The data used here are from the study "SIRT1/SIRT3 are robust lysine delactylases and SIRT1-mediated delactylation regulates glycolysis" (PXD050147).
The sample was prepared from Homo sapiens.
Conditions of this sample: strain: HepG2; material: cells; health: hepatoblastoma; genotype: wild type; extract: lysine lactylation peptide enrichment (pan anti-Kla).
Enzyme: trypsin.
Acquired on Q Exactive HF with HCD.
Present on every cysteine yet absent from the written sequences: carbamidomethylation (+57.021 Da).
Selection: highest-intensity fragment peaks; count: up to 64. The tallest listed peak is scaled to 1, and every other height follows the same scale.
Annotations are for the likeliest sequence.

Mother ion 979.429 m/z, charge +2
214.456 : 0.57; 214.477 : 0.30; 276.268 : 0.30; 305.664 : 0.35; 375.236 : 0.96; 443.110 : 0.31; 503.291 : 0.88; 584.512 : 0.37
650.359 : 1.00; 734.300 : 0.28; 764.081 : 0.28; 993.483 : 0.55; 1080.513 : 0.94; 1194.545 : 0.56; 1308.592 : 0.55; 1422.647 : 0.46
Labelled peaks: y2 at 375.236 | y3 at 503.291 | y4 at 650.359 | y7 at 993.483 | y8 at 1080.513 | y9 at 1194.545 | y10 at 1308.592 | y11 at 1422.647
Top hit: YSGNNNNNSNNDFQK[Lactyl]R (prob. 0.90)
Theoretical neutral mass: 1956.8310 Da
Intensity explained: 68%
Species: Homo sapiens
Neutral mass: 1956.843 Da
Order not fixed by the main ion series: Y1-N5, N10-D12, K15-R16